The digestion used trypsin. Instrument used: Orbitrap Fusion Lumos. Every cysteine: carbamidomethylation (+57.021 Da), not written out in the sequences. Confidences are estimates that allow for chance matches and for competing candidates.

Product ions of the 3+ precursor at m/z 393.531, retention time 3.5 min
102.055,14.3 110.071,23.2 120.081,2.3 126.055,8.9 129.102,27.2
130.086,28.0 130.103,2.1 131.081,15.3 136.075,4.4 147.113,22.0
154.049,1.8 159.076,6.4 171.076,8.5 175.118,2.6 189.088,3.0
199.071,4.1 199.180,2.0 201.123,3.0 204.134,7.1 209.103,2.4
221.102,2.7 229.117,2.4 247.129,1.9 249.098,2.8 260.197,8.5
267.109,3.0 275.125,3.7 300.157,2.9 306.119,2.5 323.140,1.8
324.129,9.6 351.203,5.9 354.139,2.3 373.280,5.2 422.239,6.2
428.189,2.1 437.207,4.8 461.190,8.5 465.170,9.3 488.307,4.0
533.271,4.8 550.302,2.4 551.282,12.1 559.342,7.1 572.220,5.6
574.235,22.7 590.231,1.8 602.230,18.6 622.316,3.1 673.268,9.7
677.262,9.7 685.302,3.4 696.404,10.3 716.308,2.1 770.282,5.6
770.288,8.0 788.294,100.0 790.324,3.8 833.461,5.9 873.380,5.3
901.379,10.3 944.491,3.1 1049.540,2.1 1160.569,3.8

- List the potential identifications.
  ESEHHADLLK
How sure: 0.99

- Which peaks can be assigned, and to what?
  - y1, 147.113
- y2, 260.197
- y3, 373.280
- y4, 488.307
- y5, 559.342
- y6, 696.404
- y7, 833.461
- y9, 1049.540
- y1-H2O, 129.102
- y1-NH3, 130.086
- y8-H2O, 944.491
- b2-H2O, 199.071
- b4-H2O, 465.170
- b5-H2O, 602.230
- b6-H2O, 673.268
- b7-H2O, 788.294
- b8-H2O, 901.379
- a1, 102.055
- a2, 189.088
- int(DL-CO), 201.123
- int(HA), 209.103
- int(DL), 229.117
- int(HH-CO), 247.129
- int(EH-H2O), 249.098
- int(EH), 267.109
- int(HH), 275.125
- int(ADL), 300.157
- int(HAD), 324.129
- int(SEH), 354.139
- int(HHAD), 461.190
- Imm-H, 110.071

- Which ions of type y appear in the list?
  y1, y2, y3, y4, y5, y6, y7 and y9.

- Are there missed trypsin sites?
  No.

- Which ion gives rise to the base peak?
  For m/z 788.294, the assignment is b7-H2O: the first 7 residues (ESEHHAD), charge 1+ after loss of water.

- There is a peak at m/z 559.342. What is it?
  m/z 559.342 = y5; the last 5 residues (ADLLK), charge 1+.